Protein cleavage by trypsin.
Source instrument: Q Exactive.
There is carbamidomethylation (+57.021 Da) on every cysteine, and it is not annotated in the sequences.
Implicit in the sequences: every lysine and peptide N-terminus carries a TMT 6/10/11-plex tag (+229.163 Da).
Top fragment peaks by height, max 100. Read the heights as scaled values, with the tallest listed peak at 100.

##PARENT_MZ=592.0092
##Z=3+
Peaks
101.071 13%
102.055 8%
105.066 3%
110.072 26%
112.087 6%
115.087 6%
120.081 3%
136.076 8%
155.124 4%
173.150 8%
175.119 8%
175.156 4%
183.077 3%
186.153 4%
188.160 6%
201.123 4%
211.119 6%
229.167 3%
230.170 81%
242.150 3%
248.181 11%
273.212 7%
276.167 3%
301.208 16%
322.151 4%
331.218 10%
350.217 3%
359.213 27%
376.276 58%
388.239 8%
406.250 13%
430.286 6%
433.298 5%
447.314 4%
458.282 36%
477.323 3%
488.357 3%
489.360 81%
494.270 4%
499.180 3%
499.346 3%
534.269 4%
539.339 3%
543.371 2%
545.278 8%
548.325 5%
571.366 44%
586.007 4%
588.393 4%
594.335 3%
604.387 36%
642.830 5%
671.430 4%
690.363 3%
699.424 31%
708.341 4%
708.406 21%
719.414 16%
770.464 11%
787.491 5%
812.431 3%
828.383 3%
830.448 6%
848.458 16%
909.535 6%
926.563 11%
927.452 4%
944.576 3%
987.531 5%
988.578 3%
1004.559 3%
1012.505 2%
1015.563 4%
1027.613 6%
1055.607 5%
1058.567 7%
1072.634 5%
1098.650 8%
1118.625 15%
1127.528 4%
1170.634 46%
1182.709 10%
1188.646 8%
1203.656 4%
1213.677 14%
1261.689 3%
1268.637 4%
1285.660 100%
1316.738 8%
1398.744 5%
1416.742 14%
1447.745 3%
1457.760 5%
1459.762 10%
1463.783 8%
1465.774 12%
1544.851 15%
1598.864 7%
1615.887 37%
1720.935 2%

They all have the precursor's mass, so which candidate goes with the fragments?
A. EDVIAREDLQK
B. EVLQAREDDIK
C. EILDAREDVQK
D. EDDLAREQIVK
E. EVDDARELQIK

(B)

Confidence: secure
Interpreted peaks: 376.28 is y1; 489.36 is y2; 604.39 is y3; 719.41 is y4; 848.46 is y5; 1004.56 is y6; 1203.66 is y8; 1316.74 is y9; 708.41 is y10 2+; 359.21 is b1; 458.28 is b2; 571.37 is b3; 699.42 is b4; 770.46 is b5; 926.56 is b6; 1055.61 is b7; 1170.63 is b8; 1285.66 is b9; 1398.74 is b10; 830.45 is y5-H2O; 987.53 is y6-NH3; 494.27 is y6-NH3 2+; 1058.57 is y7-NH3; 909.54 is b6-NH3; 1268.64 is b9-NH3; 331.22 is a1; 430.29 is a2; 543.37 is a3; 671.43 is a4; 1027.61 is a7; 586.01 is parent-H2O 3+; 242.15 is int(LQ); 101.07 is imm(Q); 102.06 is imm(E); 112.09 is imm(R-NH3); 230.17 is intact tag